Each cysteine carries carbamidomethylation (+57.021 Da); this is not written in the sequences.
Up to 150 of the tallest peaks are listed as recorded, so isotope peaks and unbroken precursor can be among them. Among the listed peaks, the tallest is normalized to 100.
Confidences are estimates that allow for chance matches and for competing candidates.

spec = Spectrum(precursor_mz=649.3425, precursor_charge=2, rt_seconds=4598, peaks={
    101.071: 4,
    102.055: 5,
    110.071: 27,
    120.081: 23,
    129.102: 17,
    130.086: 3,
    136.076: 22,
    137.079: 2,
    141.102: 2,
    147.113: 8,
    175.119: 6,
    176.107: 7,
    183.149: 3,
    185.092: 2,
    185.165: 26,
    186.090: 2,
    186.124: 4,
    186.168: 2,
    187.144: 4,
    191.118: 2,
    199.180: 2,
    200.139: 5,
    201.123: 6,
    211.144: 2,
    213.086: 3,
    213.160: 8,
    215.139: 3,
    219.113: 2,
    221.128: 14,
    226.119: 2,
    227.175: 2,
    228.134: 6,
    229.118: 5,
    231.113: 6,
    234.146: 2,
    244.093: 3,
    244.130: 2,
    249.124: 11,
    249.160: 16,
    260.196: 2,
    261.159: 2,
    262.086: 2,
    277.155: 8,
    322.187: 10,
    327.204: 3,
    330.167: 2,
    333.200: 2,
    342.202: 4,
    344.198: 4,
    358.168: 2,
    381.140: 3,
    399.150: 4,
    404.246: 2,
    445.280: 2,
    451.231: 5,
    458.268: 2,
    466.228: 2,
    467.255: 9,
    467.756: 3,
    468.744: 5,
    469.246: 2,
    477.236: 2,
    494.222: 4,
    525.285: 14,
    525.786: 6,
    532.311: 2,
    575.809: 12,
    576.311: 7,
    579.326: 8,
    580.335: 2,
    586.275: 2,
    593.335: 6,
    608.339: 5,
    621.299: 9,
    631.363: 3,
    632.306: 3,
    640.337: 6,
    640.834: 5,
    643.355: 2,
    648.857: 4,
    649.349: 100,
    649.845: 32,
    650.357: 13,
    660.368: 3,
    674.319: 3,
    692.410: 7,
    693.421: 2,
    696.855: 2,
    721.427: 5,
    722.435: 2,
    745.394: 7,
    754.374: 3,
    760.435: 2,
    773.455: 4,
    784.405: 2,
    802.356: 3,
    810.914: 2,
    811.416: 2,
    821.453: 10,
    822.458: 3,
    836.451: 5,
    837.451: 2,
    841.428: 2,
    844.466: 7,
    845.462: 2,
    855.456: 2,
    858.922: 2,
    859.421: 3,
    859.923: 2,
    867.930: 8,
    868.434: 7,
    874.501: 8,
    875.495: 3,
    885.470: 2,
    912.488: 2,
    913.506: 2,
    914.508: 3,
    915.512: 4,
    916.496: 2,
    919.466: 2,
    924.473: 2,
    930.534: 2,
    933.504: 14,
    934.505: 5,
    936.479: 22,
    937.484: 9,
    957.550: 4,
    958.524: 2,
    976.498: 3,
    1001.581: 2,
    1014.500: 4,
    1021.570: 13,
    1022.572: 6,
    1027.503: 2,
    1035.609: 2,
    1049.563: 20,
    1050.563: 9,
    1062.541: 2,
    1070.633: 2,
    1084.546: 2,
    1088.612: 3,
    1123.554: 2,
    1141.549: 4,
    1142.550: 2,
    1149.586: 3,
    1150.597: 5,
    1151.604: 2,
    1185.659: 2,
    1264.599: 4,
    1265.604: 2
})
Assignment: FTLDELKEFR (confidence 99%)
Calculated mass: 1296.6714 Da
Error: -0.7 ppm
Explained intensity: 27%
Observed mass: 1296.670 Da
Residues the ladder does not order: none
Peaks accounted for: y1+ 175.119 | y2+ 322.187 | y3+ 451.231 | y4+ 579.326 | y5+ 692.410 | y6+ 821.453 | y7+ 936.479 | y7++ 468.744 | y8+ 1049.563 | y8++ 525.285 | y9++ 575.809 | b2+ 249.124 | b4+ 477.236 | b8+ 976.498 | b2-H2O+ 231.113 | b3-H2O+ 344.198 | a2+ 221.128 | precursor-H2O++ 640.337 | internal-TLD 330.167 | E immonium 102.055 | F immonium 120.081 | y7++ 13C 469.246 | y8++ 13C 525.786 | y9++ 13C 576.311 | y4+ 13C 580.335 | precursor-H2O++ 13C 640.834 | y6+ 13C 822.458 | y7+ 13C 937.484 | y8+ 13C 1050.563
Probably mixed in: VINLDKDSEPDIYNAIK, 3+, precursor 649.67. Ions: y1+ 147.113 | b2+ 213.160 | y2+ 260.196 | b3+ 327.204 | y4+ 445.280 | y5+ 608.339 | y6+ 721.427 | y7+ 836.451 | b8+ 885.470 | y8+ 933.504 | y9+ 1062.541 | y10+ 1149.586 | y11+ 1264.599

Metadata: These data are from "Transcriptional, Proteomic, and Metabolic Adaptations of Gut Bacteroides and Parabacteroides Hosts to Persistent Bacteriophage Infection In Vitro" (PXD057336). Enzyme: trypsin. For these measurements the instrument was Orbitrap Exploris 480 and fragmentation was done by HCD.